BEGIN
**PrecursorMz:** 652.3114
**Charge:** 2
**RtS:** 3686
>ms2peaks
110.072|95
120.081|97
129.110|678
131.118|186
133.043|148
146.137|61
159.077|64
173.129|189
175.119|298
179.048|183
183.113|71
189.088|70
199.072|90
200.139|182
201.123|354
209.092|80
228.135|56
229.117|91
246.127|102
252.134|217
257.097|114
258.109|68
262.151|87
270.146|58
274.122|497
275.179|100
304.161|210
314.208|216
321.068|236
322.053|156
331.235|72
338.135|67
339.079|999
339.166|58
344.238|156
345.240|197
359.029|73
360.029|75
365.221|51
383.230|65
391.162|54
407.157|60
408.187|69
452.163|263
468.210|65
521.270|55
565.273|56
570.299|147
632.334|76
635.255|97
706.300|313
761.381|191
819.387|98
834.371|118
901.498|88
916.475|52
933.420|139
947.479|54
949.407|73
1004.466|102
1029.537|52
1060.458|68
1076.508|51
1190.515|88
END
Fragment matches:
175.119: y1 +R
304.161: y2 +E
635.255: y5 +TDD
706.300: y6 +A
819.387: y7 +I
933.420: y8 +N
1004.466: y9 +A
1190.515: y11 +N(+0.98)A
229.117: b2 +IN(+0.98)
468.210: b5-NH3
201.123: a2
Assignment: IN(+0.98)AANIATDDER [0.99]
Chemical formula: C52H86N16O23
Calculated monoisotopic mass: 1302.6052 Da
Precursor mass error: +2.4 ppm
Explained intensity: 20%
Bond coverage: 9 of 11
Source protein: Sodium/potassium-transporting ATPase subunit beta-2 (ATP1B2, P14415)
Organism: Homo sapiens
Neutral mass: 1302.608 Da
Order not fixed by the main ion series: T8-D10

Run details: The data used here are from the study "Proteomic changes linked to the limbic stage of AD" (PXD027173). The sample was prepared from Homo sapiens. Sample conditions: material: brain tissue, entorhinal cortex; clinical group: Alzheimer's disease (Braak stage III-IV); extract: NAS-d3 chemical acetylation, unenriched peptides (global proteome and acetylome). Enzymatic digestion was performed using trypsin. Fragmentation was carried out by HCD, with Q Exactive HF as the instrument.